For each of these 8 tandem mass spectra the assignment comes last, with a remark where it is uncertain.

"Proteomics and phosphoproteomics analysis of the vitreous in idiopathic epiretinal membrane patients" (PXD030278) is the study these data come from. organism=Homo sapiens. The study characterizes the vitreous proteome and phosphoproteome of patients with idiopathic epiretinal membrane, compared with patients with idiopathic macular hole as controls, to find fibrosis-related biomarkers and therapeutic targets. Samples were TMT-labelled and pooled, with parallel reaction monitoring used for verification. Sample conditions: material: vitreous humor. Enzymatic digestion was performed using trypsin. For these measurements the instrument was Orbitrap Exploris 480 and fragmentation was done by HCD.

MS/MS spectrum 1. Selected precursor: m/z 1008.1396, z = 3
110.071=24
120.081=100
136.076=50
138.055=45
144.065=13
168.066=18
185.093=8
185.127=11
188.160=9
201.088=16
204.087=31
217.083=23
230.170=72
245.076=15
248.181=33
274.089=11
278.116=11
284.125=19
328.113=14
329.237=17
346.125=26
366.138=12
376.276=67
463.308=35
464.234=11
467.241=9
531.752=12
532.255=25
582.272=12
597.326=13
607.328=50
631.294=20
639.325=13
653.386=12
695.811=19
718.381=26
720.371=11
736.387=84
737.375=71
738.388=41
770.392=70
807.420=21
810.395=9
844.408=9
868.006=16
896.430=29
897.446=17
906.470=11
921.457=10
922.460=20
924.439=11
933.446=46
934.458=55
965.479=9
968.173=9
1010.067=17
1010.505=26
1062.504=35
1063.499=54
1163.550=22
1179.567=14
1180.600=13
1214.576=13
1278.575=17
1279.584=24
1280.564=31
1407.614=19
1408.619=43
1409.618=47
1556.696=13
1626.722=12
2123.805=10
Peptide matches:
1) (tmt)-VYDYYETDEFAIAEYNAP(ox)C(cam)SK(tmt)	leaning
Annotation: 120.08 is immonium F, 736.39 is y(4), 230.17 is cleaved tag, 770.39 is b(4), 376.28 is y(1), 607.33 is b(3), 136.08 is immonium Y, 933.45 is b(5), 463.31 is y(2), 1062.50 is b(6), 718.38 is y(4)-H2O, 346.13 is ETD internal, 1279.58 is b(8) iso1, 1163.55 is b(7), 807.42 is y(5), 1407.61 is b(9), 329.24 is b(1), 1278.58 is b(8), 328.11 is ETD-H2O internal, 921.46 is y(6)

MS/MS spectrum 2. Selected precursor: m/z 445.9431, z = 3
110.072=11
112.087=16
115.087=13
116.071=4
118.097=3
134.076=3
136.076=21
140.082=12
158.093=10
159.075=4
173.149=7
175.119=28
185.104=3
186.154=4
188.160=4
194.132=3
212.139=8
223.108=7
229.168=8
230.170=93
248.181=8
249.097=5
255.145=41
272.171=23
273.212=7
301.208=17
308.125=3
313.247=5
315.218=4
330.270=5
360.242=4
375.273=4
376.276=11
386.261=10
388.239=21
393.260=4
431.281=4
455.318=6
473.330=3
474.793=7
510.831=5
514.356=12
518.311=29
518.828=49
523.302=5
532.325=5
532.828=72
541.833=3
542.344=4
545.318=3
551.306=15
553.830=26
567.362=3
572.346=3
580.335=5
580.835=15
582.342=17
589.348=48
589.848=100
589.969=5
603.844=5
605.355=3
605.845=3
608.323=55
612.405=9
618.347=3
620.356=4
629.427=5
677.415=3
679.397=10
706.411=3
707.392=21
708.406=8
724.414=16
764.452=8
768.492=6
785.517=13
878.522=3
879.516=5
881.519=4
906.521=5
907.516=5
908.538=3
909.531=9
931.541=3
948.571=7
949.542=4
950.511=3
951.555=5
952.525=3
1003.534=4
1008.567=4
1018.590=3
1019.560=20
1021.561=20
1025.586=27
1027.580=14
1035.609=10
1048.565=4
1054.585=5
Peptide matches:
1) (tmt)-ASYGVK(tmt)PR	confident
Elemental formula: C55[13C]8H104N14[15N]2O15
Matched intensity: 47%
Peptide ends: one end was not made by the enzyme
Annotation: 230.17 is cleaved tag, 532.83 is b(6)^2+, 608.32 is b(4), 255.15 is y(2)-NH3, 518.31 is y(7)^2+, 175.12 is y(1), 272.17 is y(2), 388.24 is b(2), 136.08 is immonium Y, 707.39 is b(5), 301.21 is b(1), 112.09 is immonium R-NH3, 551.31 is b(3), 785.52 is y(5), 514.36 is GVK(tmt) internal, 158.09 is y(1)-NH3, 1035.61 is y(7), 679.40 is a(5), 612.41 is y(3)-NH3, 273.21 is a(1), 474.79 is y(6)^2+, 768.49 is y(5)-NH3, 629.43 is y(3), 523.30 is a(3), 315.22 is y(3)^2+, 360.24 is a(2), 393.26 is y(5)^2+, 1018.59 is y(7)-NH3, 677.42 is YGVK(tmt) internal, 308.13 is SYG internal, 572.35 is b(7)-H2O^2+

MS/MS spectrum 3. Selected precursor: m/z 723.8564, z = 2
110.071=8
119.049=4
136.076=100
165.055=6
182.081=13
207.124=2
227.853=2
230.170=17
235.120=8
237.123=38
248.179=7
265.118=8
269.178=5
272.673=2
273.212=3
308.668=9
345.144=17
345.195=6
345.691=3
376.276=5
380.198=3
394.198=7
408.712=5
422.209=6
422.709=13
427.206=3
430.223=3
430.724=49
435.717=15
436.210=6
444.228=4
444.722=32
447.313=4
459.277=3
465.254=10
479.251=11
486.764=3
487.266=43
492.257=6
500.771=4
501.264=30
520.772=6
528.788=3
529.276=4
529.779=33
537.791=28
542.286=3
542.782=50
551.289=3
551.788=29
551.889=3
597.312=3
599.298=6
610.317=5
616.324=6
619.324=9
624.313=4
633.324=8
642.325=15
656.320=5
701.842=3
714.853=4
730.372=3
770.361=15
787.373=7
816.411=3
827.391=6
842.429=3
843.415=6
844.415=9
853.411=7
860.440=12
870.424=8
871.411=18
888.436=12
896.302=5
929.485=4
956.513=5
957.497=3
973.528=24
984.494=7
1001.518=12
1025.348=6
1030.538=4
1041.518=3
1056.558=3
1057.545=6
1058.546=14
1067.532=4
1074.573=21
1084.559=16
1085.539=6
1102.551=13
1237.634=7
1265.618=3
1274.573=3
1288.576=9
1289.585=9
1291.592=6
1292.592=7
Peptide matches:
1) (tmt)-DRDGNTLTYY	confident
Elemental formula: C60[13C]4H96N15[15N]O22
Matched intensity: 52%
Peptide ends: one end was not made by the enzyme
Annotation: 136.08 is immonium Y, 542.78 is b(8)-H2O^2+, 237.12 is TY-CO internal, 444.72 is b(6)^2+, 501.26 is b(7)^2+, 551.79 is b(8)^2+, 973.53 is a(7), 871.41 is b(6)-NH3, 230.17 is cleaved tag, 345.14 is y(2), 1084.56 is b(8)-H2O, 770.36 is b(5)-NH3, 435.72 is b(6)-H2O^2+, 182.08 is y(1), 1001.52 is b(7), 860.44 is a(6), 888.44 is b(6), 479.25 is TLTY internal, 265.12 is TY internal, 870.42 is b(6)-H2O, 633.32 is b(9)^2+, 394.20 is b(5)^2+, 984.49 is b(7)-NH3, 492.26 is b(7)-H2O^2+, 599.30 is b(3)-NH3, 345.20 is b(1), 1085.54 is b(8)-NH3, 616.32 is b(3), 436.21 is b(6)-NH3^2+, 656.32 is b(4)-NH3, 624.31 is b(9)-H2O^2+, 714.85 is prec-H2O^2+

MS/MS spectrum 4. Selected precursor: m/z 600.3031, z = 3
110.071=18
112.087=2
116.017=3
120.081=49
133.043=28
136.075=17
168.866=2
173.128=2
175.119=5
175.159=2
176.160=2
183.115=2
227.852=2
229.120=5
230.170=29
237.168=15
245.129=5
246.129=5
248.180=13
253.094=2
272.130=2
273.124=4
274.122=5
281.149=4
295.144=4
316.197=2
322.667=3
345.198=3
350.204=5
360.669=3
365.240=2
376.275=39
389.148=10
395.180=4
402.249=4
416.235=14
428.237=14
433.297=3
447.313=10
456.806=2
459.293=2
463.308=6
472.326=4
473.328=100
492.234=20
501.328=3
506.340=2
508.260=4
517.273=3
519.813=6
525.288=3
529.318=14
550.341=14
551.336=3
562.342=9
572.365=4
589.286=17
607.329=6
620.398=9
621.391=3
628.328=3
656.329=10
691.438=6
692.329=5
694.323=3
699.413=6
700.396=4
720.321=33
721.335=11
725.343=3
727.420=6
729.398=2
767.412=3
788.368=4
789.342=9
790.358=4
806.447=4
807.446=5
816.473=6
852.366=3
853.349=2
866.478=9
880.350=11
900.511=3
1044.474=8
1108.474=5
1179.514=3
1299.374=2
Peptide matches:
1) (tmt)-M(ox)DPMC(cam)LDAFPK(tmt)	confident
Elemental formula: C73[13C]8H129N15[15N]2O22S3
Matched intensity: 59%
Peptide ends: one end was not made by the enzyme
Annotation: 473.33 is y(2), 120.08 is immonium F, 376.28 is y(1), 720.32 is b(4), 230.17 is cleaved tag, 133.04 is immonium C(cam), 492.23 is b(2), 589.29 is b(3), 237.17 is y(2)^2+, 428.24 is b(2)-CH4SO, 880.35 is b(5), 389.15 is C(cam)LD internal, 656.33 is b(4)-CH4SO, 620.40 is y(3), 1044.47 is b(7)-CH4SO, 691.44 is y(4), 246.13 is C(cam)L-CO internal, 245.13 is FP internal, 692.33 is a(4), 1108.47 is b(7), 274.12 is C(cam)L internal, 229.12 is LD internal, 806.45 is y(5), 525.29 is b(3)-CH4SO, 1179.51 is b(8), 852.37 is a(5)

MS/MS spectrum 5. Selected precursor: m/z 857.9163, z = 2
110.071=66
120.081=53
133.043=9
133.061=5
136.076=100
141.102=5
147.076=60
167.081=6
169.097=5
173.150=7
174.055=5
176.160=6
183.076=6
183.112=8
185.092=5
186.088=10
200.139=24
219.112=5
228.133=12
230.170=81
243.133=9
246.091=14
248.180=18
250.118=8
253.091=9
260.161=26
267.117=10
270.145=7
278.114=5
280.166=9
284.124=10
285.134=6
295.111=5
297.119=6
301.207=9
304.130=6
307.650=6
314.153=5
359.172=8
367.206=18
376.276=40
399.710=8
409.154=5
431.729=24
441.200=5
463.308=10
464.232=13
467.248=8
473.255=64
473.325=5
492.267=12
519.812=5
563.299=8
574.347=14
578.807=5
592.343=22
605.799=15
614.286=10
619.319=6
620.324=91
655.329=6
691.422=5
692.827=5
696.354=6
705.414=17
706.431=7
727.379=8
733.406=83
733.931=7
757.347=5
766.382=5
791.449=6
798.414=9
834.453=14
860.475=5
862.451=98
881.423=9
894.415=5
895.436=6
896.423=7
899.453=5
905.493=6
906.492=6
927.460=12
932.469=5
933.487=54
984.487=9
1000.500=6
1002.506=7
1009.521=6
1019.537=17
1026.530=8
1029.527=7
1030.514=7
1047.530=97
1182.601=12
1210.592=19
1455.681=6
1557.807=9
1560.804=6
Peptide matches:
1) (tmt)-AGDFLEANYMNLQ	confident
Elemental formula: C73[13C]4H116N17[15N]O24S
Matched intensity: 62%
Peptide ends: one end was not made by the enzyme
Annotation: 136.08 is immonium Y, 862.45 is b(6), 1047.53 is b(8), 620.32 is b(4), 733.41 is b(5), 230.17 is cleaved tag, 473.26 is b(3), 147.08 is y(1), 933.49 is b(7), 120.08 is immonium F, 260.16 is y(2), 200.14 is NL-CO internal, 1210.59 is b(9), 705.41 is a(5), 1019.54 is a(8), 246.09 is MN internal, 834.45 is a(6), 1182.60 is a(9), 228.13 is NL internal, 186.09 is AN internal, 267.12 is YM-CO internal, 243.13 is y(2)-NH3, 301.21 is b(1), 250.12 is NY-CO internal, 359.17 is MNL internal, 1029.53 is b(8)-H2O, 1455.68 is b(11), 906.49 is a(7) iso1, 905.49 is a(7), 409.15 is NYM internal, 278.11 is NY internal, 295.11 is YM internal

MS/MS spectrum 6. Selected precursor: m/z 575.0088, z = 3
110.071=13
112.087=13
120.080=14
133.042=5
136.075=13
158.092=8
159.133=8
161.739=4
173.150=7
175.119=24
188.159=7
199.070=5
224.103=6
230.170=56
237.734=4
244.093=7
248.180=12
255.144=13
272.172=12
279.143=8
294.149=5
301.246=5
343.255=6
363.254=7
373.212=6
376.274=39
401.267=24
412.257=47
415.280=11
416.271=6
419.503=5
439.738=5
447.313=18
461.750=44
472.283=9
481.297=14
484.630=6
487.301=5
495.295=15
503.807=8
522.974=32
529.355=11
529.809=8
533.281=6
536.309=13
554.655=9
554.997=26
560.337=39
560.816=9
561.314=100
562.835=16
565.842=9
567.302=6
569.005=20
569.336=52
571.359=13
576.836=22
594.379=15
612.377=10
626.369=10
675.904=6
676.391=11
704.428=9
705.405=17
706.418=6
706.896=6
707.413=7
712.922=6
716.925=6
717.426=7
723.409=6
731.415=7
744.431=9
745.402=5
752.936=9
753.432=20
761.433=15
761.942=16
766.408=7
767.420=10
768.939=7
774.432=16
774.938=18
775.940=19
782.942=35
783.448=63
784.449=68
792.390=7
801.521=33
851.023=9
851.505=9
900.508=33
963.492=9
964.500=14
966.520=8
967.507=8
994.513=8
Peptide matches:
1) (tmt)-VK(tmt)DISEVVTPR with a sodium ion in place of a proton (+21.982 Da); the site is not settled	fairly confident
Annotation: 230.17 is cleaved tag, 569.34 is prec-NH3^3+, 461.75 is y(8)^2+, 801.52 is b(3), 401.27 is b(3)^2+, 175.12 is y(1), 576.84 is b(6)^2+, 569.01 is prec-H2O^3+, 255.14 is y(2)-NH3, 112.09 is immonium R-NH3, 571.36 is y(5), 272.17 is y(2), 626.37 is b(7)^2+, 472.28 is y(4), 158.09 is y(1)-NH3, 717.43 is b(9)-H2O^2+, 792.39 is y(7)-NH3, 675.90 is b(8)^2+, 301.25 is a(1)

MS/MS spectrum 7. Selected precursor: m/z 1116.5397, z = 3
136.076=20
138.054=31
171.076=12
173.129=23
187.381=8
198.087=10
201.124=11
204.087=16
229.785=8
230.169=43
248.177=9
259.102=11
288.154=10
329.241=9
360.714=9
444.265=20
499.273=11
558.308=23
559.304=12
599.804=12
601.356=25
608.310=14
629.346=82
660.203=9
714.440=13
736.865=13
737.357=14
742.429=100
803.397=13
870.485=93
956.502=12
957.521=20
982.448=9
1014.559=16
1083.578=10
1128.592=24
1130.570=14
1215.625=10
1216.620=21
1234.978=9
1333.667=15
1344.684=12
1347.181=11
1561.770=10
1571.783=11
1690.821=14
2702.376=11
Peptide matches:
1) (tmt)-VDNALQSGNSQESVTEQDSK(tmt)DSTYSLS	fairly confident
Elemental formula: C132[13C]8H225N35[15N]2O57
Matched intensity: 57%
Peptide ends: one end was not made by the enzyme
Annotation: 742.43 is b(5), 870.49 is b(6), 629.35 is b(4), 230.17 is cleaved tag, 1128.59 is b(9), 558.31 is b(3), 1216.62 is y(9), 444.27 is b(2), 957.52 is b(7), 136.08 is immonium Y, 1014.56 is b(8), 599.80 is y(9)-H2O^2+, 259.10 is SGN internal, 201.12 is y(2)-H2O, 1215.63 is b(10), 288.15 is y(3)-H2O, 329.24 is b(1)

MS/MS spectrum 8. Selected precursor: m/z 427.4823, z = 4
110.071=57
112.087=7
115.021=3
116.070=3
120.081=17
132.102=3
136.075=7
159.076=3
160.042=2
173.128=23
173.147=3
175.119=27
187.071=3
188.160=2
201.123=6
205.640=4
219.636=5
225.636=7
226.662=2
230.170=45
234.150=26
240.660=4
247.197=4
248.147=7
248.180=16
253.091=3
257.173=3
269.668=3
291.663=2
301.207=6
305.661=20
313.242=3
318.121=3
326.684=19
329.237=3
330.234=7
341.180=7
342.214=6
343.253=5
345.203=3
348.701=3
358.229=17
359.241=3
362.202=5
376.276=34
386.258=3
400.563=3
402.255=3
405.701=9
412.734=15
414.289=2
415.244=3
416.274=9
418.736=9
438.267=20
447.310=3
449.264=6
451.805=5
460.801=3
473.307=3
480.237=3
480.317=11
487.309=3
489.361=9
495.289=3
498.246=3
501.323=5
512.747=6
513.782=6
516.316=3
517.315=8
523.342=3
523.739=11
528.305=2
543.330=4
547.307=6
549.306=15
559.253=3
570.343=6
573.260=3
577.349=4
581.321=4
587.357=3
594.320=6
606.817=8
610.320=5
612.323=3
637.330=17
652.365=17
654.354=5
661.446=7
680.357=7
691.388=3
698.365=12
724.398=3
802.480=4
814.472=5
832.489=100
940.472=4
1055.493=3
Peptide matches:
1) (tmt)-QHDAEVDATLK(tmt) plus a sodium ion in place of a proton (+21.982 Da), site not determined	fairly confident
Annotation: 110.07 is immonium H, 230.17 is cleaved tag, 376.28 is y(1), 305.66 is b(3)^2+, 358.23 is b(1), 549.31 is y(8)^2+, 523.74 is b(7)^2+, 405.70 is b(5)^2+, 489.36 is y(2), 606.82 is y(9)^2+, 341.18 is b(4)^2+, 330.23 is a(1), 661.45 is y(4), 248.15 is b(2)^2+, 449.26 is y(6)^2+, 513.78 is y(7)^2+, 610.32 is b(3), 495.29 is b(2), 559.25 is b(8)^2+